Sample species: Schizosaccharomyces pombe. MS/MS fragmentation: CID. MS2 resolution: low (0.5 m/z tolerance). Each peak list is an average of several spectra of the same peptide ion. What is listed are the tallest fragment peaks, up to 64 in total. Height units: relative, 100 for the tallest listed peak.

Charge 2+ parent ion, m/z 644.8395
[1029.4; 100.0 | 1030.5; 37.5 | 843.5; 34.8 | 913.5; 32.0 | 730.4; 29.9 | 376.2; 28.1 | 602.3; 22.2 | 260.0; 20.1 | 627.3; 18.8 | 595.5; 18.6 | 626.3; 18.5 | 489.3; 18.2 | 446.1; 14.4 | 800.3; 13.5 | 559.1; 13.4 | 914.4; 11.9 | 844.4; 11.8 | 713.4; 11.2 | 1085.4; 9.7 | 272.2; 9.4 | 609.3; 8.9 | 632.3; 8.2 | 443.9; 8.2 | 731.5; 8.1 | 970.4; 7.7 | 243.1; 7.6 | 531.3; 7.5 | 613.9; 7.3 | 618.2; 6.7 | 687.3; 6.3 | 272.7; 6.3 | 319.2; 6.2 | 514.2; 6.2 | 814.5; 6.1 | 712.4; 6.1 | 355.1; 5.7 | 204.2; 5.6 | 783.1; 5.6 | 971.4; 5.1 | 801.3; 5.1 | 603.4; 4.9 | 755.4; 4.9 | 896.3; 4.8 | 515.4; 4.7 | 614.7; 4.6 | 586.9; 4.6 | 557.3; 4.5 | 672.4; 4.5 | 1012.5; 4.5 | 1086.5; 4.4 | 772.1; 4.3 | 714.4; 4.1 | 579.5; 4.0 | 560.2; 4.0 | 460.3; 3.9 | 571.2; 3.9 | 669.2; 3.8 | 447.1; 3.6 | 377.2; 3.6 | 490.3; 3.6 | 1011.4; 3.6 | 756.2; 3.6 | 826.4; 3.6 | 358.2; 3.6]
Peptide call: VC(+57.02)WIQLLGDGK
Confidence in the match: high
PTMs: carbamidomethylation on C2
Chemical formula: C58H93N15O16S
Theoretical neutral mass: 1287.6645 Da
Backbone bonds with an ion: 9 of 10
Protein: Hexokinase-2 (hxk2, P50521)
Taxon: Schizosaccharomyces pombe
Fragment matches:
ion	m/z
y2	204.2
b2	260.0
y3	319.2
y4-H2O	358.2
y4	376.2
y4 M+1	377.2
b3	446.1
b3 M+1	447.1
y5	489.3
y5 M+1	490.3
a4	531.3
b4	559.1
b4 M+1	560.2
y10++	595.5
y6	602.3
y6 M+1	603.4
b5-H2O	669.2
b5	687.3
y7-H2O	712.4
y7-NH3	713.4
y7-NH3 M+1	714.4
y7	730.4
y7 M+1	731.5
b6	800.3
b6 M+1	801.3
y8-NH3	826.4
y8	843.5
y8 M+1	844.4
b7-NH3	896.3
b7	913.5
b7 M+1	914.4
b8	970.4
b8 M+1	971.4
y9-H2O	1011.4
y9-NH3	1012.5
y9	1029.4
y9 M+1	1030.5
b9	1085.4
b9 M+1	1086.5